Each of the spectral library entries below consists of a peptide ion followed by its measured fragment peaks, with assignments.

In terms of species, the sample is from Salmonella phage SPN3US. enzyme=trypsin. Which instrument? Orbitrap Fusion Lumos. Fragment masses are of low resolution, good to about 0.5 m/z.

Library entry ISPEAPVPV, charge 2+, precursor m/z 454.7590
102.0 14
110.2 3
120.1 5
129.2 5
130.1 5
136.1 3
147.1 3
157.1 29
169.1 14
171.1 3
173.1 4 [a2]
181.2 4
183.2 4 [b2-H2O]
185.1 17
186.0 3
197.2 4
199.2 8
201.1 13 [b2]
209.1 9
211.2 3
213.2 3
215.2 4 [y2]
218.2 2
225.2 2
227.1 9
243.2 7
252.1 14
254.2 7
259.0 3
267.2 3
269.1 2
280.2 4
282.2 30
298.2 25 [b3]
299.2 3
314.2 24 [y3]
325.1 3
326.2 4
330.2 4
340.2 5
341.2 3
342.1 3
343.1 3
353.2 7
356.2 4
360.9 7
364.2 3
365.2 82
366.2 6
367.3 8
369.2 6
378.8 3
382.2 4
383.2 10
385.2 5
392.5 4
393.2 100
394.2 3
395.3 17
398.2 3
399.2 4
409.3 5
410.4 4
411.2 26 [y4]
425.1 3
427.2 12 [b4]
437.1 6
438.2 6
443.2 9
445.6 2
464.3 3
466.3 15
470.3 3
478.3 10
479.3 5
482.2 11 [y5]
495.2 4
496.3 11
498.3 6 [b5]
506.3 78
507.4 3
511.3 5
524.2 25
540.3 4
549.1 4
550.3 4
566.3 3
567.3 13
577.3 42 [b6-H2O]
583.3 4
595.3 53 [b6]
608.2 3
611.2 15 [y6]
636.9 3
653.4 3
679.4 6
696.3 11
706.3 7
724.3 53
725.5 3
Conf.: 0.99

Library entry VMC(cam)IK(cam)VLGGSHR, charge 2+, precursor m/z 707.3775
110.1 9 [imm H]
129.0 13
132.9 29
141.0 11
147.1 10
155.2 26
175.1 34 [y1]
186.1 24
187.1 5
203.1 33 [a2]
213.0 8 [b2-H2O]
217.3 5
223.2 5
231.1 13 [b2]
243.2 5
246.2 23
248.2 6
260.2 15
261.1 10
264.1 5
266.1 10
268.2 6
274.1 10
282.1 8
292.1 12
295.2 9
296.2 5
298.1 13
300.2 29
312.3 7
313.2 6
314.1 8
326.1 7
342.1 7
350.2 9
362.2 5
363.2 10 [a3 or y7++]
373.0 6 [b3-H2O]
375.1 7
382.3 9
385.3 5
391.1 61 [b3]
392.1 6 [b3 M+1]
395.2 13
398.4 7
399.2 5
403.1 6
405.1 7
412.2 16
413.3 15
425.2 6
426.3 10
429.1 19
430.2 20
447.2 22
448.2 16
455.5 22
456.2 21 [y4]
459.3 8
463.1 14
473.2 6
513.2 65 [y5]
514.2 6 [y5 M+1]
534.2 5
542.1 5
543.3 9
554.0 6
561.4 11
563.2 5
579.3 9
583.4 10
592.2 49 [y10++]
593.1 7
626.3 65 [y6]
627.2 7 [y6 M+1]
643.3 11
657.7 16 [y11++]
677.2 6
689.3 28 [b5]
690.3 10 [b5 M+1]
698.5 6 [precursor-H2O++]
703.5 6
725.4 100 [y7]
788.2 11 [b6]
802.2 12
818.4 6
859.7 8
860.4 5
861.6 6
865.4 8
889.4 9
901.4 5 [b7]
910.5 75 [y8]
911.5 5 [y8 M+1]
1002.5 9
1023.6 29 [y9]
1092.5 6
1131.4 7
1183.5 28 [y10]
1239.7 5 [b11]
Conf.: 0.90

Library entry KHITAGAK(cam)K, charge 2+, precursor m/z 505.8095
110.0 32 [imm H]
120.1 6
127.0 4
129.1 38 [y1-H2O]
130.1 12
138.0 4
141.1 5
147.1 25 [y1]
159.0 4
169.1 7
173.1 7
175.1 11
185.1 4
186.2 13
187.1 17
201.1 5
213.1 8
217.1 8
221.2 5
223.2 25
229.2 5
230.2 7
231.1 55 [y4++]
233.1 4
238.2 5 [a2]
240.1 5
241.2 5
243.2 4
244.2 16
245.2 14
246.1 7
248.1 13 [b2-H2O]
249.2 6
251.2 25
256.1 4
258.2 3
259.1 4
261.1 5
262.1 21
266.2 24 [b2 or y5++]
270.1 5
272.3 4
279.2 10
288.1 4
290.2 3
294.1 5
297.1 5
301.1 5
304.2 4
314.2 11 [y2-H2O]
320.1 3
332.2 30 [y2]
342.1 5
343.2 4
344.2 4
346.3 6
350.1 4
351.2 11 [a3]
359.3 9
360.2 9
361.1 10 [b3-H2O]
362.2 6
374.2 6
377.2 11
379.2 17 [b3]
391.2 14
399.2 4
401.3 5
403.2 5 [y3]
415.2 10
419.2 5
423.4 4
424.5 5
431.0 4
432.6 16
441.9 100 [y8++]
448.4 5
451.1 4
460.3 14 [y4]
462.3 9 [b4-H2O]
470.2 5
474.0 5
480.2 4 [b4]
486.3 4
488.2 47
489.2 8
496.7 4
497.4 6
531.2 19 [y5]
551.3 4 [b5]
554.1 4
614.5 8
617.4 5
632.3 68 [y6]
633.3 8 [y6 M+1]
727.5 4 [y7-H2O]
745.4 59 [y7]
746.4 8 [y7 M+1]
811.4 5
882.5 22 [y8]
Conf.: 0.90